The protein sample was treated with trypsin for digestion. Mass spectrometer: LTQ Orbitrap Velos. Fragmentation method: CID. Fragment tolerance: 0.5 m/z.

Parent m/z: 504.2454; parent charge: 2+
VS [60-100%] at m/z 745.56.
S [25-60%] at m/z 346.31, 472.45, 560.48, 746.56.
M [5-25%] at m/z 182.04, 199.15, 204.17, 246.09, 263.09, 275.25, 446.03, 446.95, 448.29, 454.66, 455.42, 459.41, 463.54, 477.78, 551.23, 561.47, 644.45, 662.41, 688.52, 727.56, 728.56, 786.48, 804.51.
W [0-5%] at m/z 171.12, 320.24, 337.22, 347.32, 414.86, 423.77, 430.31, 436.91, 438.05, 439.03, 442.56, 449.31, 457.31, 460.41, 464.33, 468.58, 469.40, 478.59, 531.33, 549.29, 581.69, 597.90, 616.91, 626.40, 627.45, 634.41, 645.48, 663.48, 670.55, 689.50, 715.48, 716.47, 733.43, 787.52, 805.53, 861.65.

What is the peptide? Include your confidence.
#1 DM(+15.99)GQTIAAGK	99%

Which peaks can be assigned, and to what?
{"y2": 204.17, "b2": 263.09, "y3": 275.25, "b3": 320.24, "y4": 346.31, "b4-H2O": 430.31, "b4": 448.29, "b4 isotope": 449.31, "y5": 459.41, "y5 isotope": 460.41, "b5-H2O": 531.33, "b5": 549.29, "y6": 560.48, "y6 isotope": 561.47, "a6": 634.41, "b6-H2O": 644.45, "b6": 662.41, "b6 isotope": 663.48, "y7-H2O": 670.55, "y7": 688.52, "y7 isotope": 689.50, "b7-H2O": 715.48, "y8-H2O": 727.56, "b7": 733.43, "y8": 745.56, "y8 isotope": 746.56, "b8-H2O": 786.48, "b8": 804.51, "b8 isotope": 805.53}

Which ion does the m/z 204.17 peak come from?
For m/z 204.17, the assignment is y2: the last 2 residues (GK), charge 1+.